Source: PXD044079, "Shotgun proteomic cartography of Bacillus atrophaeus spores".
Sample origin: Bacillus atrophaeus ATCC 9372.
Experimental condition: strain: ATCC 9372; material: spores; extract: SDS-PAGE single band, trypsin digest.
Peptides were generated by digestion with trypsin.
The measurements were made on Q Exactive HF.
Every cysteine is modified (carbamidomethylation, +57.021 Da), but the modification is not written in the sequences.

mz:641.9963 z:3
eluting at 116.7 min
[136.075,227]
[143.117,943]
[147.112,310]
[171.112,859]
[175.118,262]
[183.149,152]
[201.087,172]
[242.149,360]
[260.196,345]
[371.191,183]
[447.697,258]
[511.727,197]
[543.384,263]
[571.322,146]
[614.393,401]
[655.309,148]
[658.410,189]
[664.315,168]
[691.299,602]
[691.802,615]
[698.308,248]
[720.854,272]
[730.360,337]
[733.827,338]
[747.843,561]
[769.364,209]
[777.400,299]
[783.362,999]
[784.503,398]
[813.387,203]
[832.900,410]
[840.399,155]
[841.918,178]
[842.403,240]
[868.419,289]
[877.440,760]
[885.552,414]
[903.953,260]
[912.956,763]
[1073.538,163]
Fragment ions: 147.11: y1 +K | 260.20: y2 +L | 543.38: y5 +LAV | 658.41: y6 +D | 664.32: y12 2+ | 720.85: y13 2+ +I | 777.40: y14 2+ +L | 841.92: y15 2+ +E | 877.44: y16 2+ +A | 912.96: y17 2+ +A | 171.11: b2 +VA | 242.15: b3 +A | 371.19: b4 +E | 655.31: y12-H2O 2+ | 903.95: y17-H2O 2+ | 143.12: a2 | 201.09: internal-AE
Rank 1: VAAELIGSDQLMDLAVLK plus a calcium ion in place of two protons (+37.947 Da), site not determined
Assignment confidence: 90%
Source protein: Membrane serine protease Do (BATR1942_18270, A0ABN3ZEK9)
Residues: 145-162